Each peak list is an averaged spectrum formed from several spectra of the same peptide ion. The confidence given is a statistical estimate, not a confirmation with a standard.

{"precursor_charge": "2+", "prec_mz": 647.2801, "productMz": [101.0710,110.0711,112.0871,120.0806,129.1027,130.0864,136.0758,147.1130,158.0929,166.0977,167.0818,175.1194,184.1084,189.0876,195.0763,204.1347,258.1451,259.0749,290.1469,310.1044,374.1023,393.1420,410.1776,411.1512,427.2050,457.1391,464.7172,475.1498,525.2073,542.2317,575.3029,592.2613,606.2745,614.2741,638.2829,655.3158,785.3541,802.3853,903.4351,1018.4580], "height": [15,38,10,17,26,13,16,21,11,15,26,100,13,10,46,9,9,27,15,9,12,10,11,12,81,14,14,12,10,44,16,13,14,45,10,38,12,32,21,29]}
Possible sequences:
#1 QM[Oxidation]DTFIDHDR (0.99)
Molecular formula: C53H80N16O20S | Monoisotopic mass: 1292.5456 Da | Explained intensity: 60% | Backbone bonds with an ion: 8 of 9 | Taxon: Escherichia coli | Stretches of unproven order: Q1-M2
Explained peaks: 175.1194 is y1, 290.1469 is y2, 427.2050 is y3, 542.2317 is y4, 655.3158 is y5, 802.3853 is y6, 903.4351 is y7, 1018.4580 is y8, 158.0929 is y1-NH3, 410.1776 is y3-NH3, 525.2073 is y4-NH3, 785.3541 is y6-NH3, 259.0749 is b2-NH3, 374.1023 is b3-NH3, 475.1498 is b4-NH3, 101.0710 is a1, 110.0711 is Imm-H, 112.0871 is Imm-R-NH3, 120.0806 is Imm-F

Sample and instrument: Sampled organism(s): Escherichia coli. Fragmentation mode: HCD.